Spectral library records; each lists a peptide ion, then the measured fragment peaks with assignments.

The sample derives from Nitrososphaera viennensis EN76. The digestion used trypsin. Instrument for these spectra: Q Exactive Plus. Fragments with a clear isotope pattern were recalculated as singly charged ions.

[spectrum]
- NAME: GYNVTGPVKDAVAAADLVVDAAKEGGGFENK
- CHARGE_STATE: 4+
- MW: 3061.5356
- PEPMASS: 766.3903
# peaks
- 214.1178 / 6 (NV internal)
- 221.0926 / 23 (b2)
- 223.5683 / 7
- 229.1171 / 7 (DL internal)
- 258.1088 / 20 (AAD internal)
- 261.1558 / 26 (y2)
- 300.1558 / 15 (ADL internal)
- 315.1642 / 5 (NVT internal)
- 328.1870 / 7 (DLV internal)
- 329.1459 / 17 (AAAD internal)
- 335.1350 / 50 (b3)
- 343.1978 / 6 (VKD internal)
- 371.1888 / 19
- 390.1956 / 6 (y3)
- 399.2223 / 4 (ADLV internal)
- 406.2102 / 7 (a4)
- 414.2330 / 6 (VKDA internal)
- 434.2038 / 10 (b4)
- 442.2263 / 8
- 472.2787 / 10
- 497.2677 / 4
- 505.2821 / 6
- 535.2507 / 11 (b5)
- 558.3753 / 4
- 568.3093 / 11
- 601.3082 / 7 (b12 2+)
- 651.3126 / 5 (y6)
- 708.3298 / 22 (y7)
- 709.3549 / 5
- 710.8542 / 26 (y14 2+)
- 711.3679 / 20 (y29 4+)
- 760.4258 / 5
- 768.4183 / 4
- 819.3589 / 5 (y8-H2O)
- 826.4313 / 7
- 837.3740 / 28 (y8)
- 845.4034 / 4
- 877.7999 / 6
- 887.4456 / 4 (y18-NH3 2+)
- 891.4565 / 16
- 910.4951 / 9
- 965.4688 / 45 (y9)
- 975.4612 / 5
- 981.5089 / 4
- 1019.5086 / 14
- 1030.5227 / 14
- 1033.4957 / 5
- 1036.5092 / 23 (y10)
- 1074.5243 / 8
- 1075.5468 / 7
- 1096.5642 / 12
- 1102.5513 / 59 (b11)
- 1107.5500 / 28 (y11)
- 1188.6125 / 7
- 1201.6287 / 23 (b12)
- 1222.5728 / 55 (y12)
- 1321.6418 / 100 (y13)
- 1420.7103 / 15 (y14)
- 1648.8143 / 42 (y16)
- 1719.8533 / 51 (y17)
- 1790.8975 / 43 (y18)
- 1797.9756 / 54
- 1861.9270 / 76 (y19)
- 2628.3298 / 13
How sure: 99%